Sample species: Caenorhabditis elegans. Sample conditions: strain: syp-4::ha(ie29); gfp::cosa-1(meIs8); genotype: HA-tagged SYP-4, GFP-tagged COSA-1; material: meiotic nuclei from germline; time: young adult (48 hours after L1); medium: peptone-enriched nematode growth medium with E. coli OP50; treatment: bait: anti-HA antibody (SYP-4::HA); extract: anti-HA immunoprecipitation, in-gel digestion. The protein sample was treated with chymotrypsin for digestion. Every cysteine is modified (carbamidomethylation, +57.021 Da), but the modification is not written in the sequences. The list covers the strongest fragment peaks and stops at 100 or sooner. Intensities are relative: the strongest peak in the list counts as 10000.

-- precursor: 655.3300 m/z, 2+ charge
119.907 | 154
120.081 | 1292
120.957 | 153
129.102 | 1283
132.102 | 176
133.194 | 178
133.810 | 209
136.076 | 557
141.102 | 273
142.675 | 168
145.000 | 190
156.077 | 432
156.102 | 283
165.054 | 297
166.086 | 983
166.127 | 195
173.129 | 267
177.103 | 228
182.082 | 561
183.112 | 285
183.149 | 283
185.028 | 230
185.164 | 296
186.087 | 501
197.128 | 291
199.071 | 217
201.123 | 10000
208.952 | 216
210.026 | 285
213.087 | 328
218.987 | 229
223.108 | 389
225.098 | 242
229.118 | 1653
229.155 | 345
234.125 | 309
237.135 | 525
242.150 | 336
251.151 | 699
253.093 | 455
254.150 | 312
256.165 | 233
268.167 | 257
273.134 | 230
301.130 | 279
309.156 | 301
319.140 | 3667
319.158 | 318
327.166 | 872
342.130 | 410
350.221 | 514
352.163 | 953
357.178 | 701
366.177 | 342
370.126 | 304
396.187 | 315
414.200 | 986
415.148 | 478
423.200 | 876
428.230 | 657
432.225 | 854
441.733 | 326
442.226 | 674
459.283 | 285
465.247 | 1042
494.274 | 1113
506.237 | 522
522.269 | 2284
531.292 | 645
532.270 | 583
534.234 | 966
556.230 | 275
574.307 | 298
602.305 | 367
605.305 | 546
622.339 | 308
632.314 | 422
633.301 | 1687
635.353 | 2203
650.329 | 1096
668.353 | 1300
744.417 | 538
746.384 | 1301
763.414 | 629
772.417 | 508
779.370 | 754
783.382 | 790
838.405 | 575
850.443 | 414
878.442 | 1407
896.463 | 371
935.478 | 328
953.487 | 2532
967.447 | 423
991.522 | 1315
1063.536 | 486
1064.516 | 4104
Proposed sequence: DIQGIDHVIHY
Match confidence: 99%
Modifications: none; Monoisotopic mass: 1308.6463 Da; Mass error: -0.6 ppm; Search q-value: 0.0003; Taxon: Caenorhabditis elegans; Observed mass: 1308.645 Da; Order not fixed by the main ion series: D1-I2
Identified fragments: imm Y (136.08) | y1 (182.08) | internal-QG (186.09) | a2 (201.12) | internal-DH-CO (225.10) | b2 (229.12) | internal-HV (237.14) | internal-IQ (242.15) | internal-IH (251.15) | internal-DH (253.09) | y2-H2O (301.13) | y2 (319.14) | internal-HVI (350.22) | internal-DHV (352.16) | b3 (357.18) | internal-IDH (366.18) | b4-H2O (396.19) | b4 (414.20) | internal-GIDH (423.20) | y3 (432.23) | internal-IDHV (465.25) | y4 (531.29) | y9-H2O^2 (532.27) | y5 (668.35) | b7 (779.37) | y6 (783.38) | a8 (850.44) | b8 (878.44) | y7 (896.46) | y8-H2O (935.48) | y8 (953.49) | b9 (991.52) | y9-H2O (1063.54) | y9-NH3 (1064.52)